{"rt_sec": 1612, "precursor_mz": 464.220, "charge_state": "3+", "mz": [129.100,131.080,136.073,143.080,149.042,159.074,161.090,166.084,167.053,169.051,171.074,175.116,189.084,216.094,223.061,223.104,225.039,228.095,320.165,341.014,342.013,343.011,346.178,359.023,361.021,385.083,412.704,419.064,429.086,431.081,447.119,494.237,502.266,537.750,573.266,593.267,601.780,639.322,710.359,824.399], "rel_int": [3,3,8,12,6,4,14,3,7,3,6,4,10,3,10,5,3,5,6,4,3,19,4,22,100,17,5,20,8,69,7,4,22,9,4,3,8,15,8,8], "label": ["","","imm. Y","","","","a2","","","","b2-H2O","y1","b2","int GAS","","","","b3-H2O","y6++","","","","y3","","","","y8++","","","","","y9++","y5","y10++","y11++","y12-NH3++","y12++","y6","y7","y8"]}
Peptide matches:
1. STGASYNAHGVNGR (prob. 99%)
Modifications: none | Molecular formula: C56H87N21O21 | Calculated mass: 1389.6385 Da | Backbone bonds with an ion: 10 of 13 | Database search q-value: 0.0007 | Residues whose order the peaks leave open: S1-T2, G10-V11, N12-G13

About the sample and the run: RNA-centric pull-down of plant proteins with RNA fragment baits; proteomic LC-MS/MS on an Orbitrap Exploris 480. Conditions of this sample: organism: Nicotiana benthamiana. Proteins were subjected to digestion with trypsin. Recorded with HCD fragmentation (instrument: Orbitrap Exploris 480).